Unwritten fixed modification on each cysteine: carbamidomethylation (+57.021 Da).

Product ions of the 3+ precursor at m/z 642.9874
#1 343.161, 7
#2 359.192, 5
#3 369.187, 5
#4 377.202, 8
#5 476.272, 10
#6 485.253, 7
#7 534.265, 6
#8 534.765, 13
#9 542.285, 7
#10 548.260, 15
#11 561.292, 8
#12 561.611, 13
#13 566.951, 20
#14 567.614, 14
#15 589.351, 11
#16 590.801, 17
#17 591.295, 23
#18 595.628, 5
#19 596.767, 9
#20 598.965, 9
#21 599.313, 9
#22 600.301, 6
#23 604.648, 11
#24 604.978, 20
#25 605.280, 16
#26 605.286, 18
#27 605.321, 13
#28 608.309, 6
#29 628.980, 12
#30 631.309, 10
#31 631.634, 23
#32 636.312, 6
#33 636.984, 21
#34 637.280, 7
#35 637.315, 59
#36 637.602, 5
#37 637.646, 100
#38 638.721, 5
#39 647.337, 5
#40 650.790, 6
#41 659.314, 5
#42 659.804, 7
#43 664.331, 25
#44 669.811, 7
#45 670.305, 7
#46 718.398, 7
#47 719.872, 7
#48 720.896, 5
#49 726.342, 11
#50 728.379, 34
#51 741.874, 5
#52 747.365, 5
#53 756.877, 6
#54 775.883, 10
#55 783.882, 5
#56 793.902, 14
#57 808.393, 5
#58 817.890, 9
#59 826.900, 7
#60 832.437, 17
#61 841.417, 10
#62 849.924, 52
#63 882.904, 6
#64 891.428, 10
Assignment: DLNEKFPNHNEIVTEK (prob. 99%)
Modifications: none | Chemical formula: C84H131N23O29 | Theoretical neutral mass: 1925.9483 Da | Mass error: -4.1 ppm | Intensity explained: 64% | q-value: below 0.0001 | Neutral mass: 1925.940 Da
Fragment ions:
ion	m/z
precursor-17^3 isotope	637.646
precursor-17^3	637.315
y14^2	849.924
y12^2	728.379
y11^2	664.331
precursor-18^3	636.984
y15^3 isotope	604.978
y14^3	566.951
b10^2	605.286
y7	832.437
y10^2	590.801
b9^2	548.260
y15^3	604.648
b12^2	726.342
y5	589.351
y4	476.272
b13^2	775.883
y14-17^2	841.417
b14-17^2	817.890
b10-17^2	596.767
y3	377.202
b3	343.161
y6	718.398
y8^2	485.253
b11^2	669.811
y12-17^2	719.872
b5	600.301
b6	747.365
y3-18	359.192

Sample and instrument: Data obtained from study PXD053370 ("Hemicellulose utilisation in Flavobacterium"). The biological material was derived from Flavobacterium sp. F52. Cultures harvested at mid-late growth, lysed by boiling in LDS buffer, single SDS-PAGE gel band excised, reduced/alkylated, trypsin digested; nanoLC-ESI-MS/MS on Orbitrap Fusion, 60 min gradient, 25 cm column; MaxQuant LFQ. Experimental condition: strain: DSM2064 (UW101); material: whole cells; medium: minimal A medium with xyloglucan. Proteins were subjected to digestion with trypsin. The peptides were measured on Orbitrap Fusion.